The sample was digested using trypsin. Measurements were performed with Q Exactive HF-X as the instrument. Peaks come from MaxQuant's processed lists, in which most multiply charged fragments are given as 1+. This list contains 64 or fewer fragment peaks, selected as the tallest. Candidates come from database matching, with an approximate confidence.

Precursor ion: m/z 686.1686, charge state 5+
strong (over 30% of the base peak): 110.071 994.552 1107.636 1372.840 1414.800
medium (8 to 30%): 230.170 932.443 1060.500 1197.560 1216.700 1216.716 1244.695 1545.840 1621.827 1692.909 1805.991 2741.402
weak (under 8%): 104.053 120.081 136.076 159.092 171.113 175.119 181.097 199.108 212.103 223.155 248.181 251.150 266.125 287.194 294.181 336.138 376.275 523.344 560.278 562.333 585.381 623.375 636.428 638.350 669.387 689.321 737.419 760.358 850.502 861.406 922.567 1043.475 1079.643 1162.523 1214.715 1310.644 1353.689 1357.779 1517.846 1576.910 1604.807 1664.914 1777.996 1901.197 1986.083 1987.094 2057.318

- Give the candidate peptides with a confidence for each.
  [+229.1629]-GRPEPLDLHLGMFLPTLLHQATAEQQER
P(correct): 99%

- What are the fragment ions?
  {"b7+": 994.552, "immonium H": 110.071, "b11+": 1414.800, "b8+": 1107.636, "b9+": 1244.695, "y24-NH3+": 2741.402, "b12+": 1545.840, "b13+": 1692.909, "y10+": 1197.560, "a9+": 1216.700, "y8+": 932.443, "y14+": 1621.827, "cleaved tag": 230.170, "b14+": 1805.991, "y9+": 1060.500, "a13+": 1664.914, "immonium F": 120.081, "a12+": 1517.846, "b10+": 1357.779, "y1+": 175.119, "y7+": 861.406, "internal LH": 251.150, "b4+": 669.387, "b16-H2O+ 13C": 1987.094, "internal PT-H2O": 181.097, "internal GMF": 336.138, "internal PT": 199.108, "y4+": 560.278, "y9-NH3+": 1043.475, "a14+": 1777.996, "internal HQ": 266.125, "y6+": 760.358, "y14-NH3+": 1604.807, "immonium M": 104.053, "b1+": 287.194, "internal PTLLH": 562.333, "a8+": 1079.643, "internal LG": 171.113, "y11+": 1310.644, "internal LH-CO": 223.155, "b16-H2O+": 1986.083, "y5+": 689.321}

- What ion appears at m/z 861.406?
  The ion y7+ gives the peak at m/z 861.406; it corresponds to the last 7 residues (TAEQQER), charge 1+.

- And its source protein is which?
  Isoform 2 of Peroxisomal acyl-coenzyme A oxidase 1 (ACOX1, Q15067-2), residues 95 to 122; number of other genes with the same peptide: 1.

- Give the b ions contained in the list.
  b1, b4, b7, b8, b9, b10, b11, b12, b13 and b14.